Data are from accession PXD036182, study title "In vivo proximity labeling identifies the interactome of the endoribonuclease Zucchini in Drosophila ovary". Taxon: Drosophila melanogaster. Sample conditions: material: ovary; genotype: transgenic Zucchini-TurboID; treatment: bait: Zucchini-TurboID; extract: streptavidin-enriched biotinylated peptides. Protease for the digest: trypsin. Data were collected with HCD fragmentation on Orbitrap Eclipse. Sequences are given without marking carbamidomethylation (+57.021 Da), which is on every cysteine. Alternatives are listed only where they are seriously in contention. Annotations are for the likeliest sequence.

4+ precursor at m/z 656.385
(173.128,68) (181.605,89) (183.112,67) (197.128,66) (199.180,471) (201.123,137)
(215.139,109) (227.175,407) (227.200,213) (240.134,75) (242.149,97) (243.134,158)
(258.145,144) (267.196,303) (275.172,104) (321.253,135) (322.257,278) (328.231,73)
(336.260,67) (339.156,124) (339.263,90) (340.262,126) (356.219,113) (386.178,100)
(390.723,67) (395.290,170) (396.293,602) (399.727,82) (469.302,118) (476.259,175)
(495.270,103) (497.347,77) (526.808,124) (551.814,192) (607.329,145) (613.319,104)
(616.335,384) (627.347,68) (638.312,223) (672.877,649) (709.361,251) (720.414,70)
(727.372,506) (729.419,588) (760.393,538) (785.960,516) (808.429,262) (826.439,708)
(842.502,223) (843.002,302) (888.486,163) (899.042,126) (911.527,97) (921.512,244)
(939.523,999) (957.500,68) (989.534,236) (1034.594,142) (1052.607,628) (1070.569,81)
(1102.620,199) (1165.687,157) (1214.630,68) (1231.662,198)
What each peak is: 275.17 = y2; 760.39 = y7; 888.49 = y8; 989.53 = y9; 495.27 = y9²⁺; 1102.62 = y10; 551.81 = y10²⁺; 1231.66 = y11; 616.34 = y11²⁺; 672.88 = y12²⁺; 729.42 = y13²⁺; 785.96 = y14²⁺; 842.50 = y15²⁺; 899.04 = y16²⁺; 727.37 = b6; 826.44 = b7; 939.52 = b8; 1052.61 = b9; 526.81 = b9²⁺; 1165.69 = b10; 258.15 = y2-NH3; 1214.63 = y11-NH3; 607.33 = y11-H2O²⁺; 720.41 = y13-H2O²⁺; 709.36 = b6-H2O; 808.43 = b7-H2O; 921.51 = b8-H2O; 1034.59 = b9-H2O; 201.12 = a2; 911.53 = a8; 197.13 = LT-H2O internal; 199.18 = LL-CO internal; 215.14 = LT internal; 227.18 = LL internal; 242.15 = IQ internal; 243.13 = IE internal; 356.22 = LIE internal; 386.18 = RND internal; 469.30 = LLIE internal; 843.00 = y15²⁺ isotope
Interpretation: EVIRNDVLLLLIELTKGNSNIQK, secure, 99%
Formula: C116H204N32O36; Calculated mass: 2621.5116 Da; Bonds covered: 12 of 22; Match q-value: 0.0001; Protein match: General vesicular transport factor p115 (p115, Q9W3N6); Protein positions: 183-205; Taxon: Drosophila melanogaster; Residues whose order the peaks leave open: E1-D6, G17-I21, Q22-K23